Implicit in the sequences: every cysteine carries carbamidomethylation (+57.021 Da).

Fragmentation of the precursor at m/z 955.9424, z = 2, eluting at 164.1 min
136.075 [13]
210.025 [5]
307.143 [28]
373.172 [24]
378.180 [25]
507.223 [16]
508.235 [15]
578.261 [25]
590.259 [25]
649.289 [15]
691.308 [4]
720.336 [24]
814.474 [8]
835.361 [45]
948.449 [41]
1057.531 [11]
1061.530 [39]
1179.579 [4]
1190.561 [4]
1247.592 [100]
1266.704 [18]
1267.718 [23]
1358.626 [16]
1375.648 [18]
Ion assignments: y2 at 307.143 | y3 at 378.180 | y4 at 507.223 | y5 at 578.261 | y6 at 649.289 | y7 at 720.336 | y8 at 835.361 | y9 at 948.449 | y10 at 1061.530 | y11 at 1190.561 | y12 at 1247.592 | y13 at 1375.648 | b4 at 373.172 | y13-NH3 at 1358.626 | imm. Y at 136.075
Likeliest peptide: LGSDYQGELLDAAAEACK
Reliability: 99%
Theoretical neutral mass: 1909.8728 Da; Bond coverage: 13 of 17; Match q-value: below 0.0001; Protein: Amino-acid acetyltransferase (argA, P0A0Z9); Location: 232-249

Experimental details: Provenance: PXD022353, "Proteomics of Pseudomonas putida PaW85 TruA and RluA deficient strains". The sample was sourced from Pseudomonas putida KT2440. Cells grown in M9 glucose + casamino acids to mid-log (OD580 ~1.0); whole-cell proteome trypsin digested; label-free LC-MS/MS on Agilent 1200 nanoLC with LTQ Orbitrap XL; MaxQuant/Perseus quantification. Proteolysis was carried out with trypsin. Instrument = LTQ Orbitrap XL.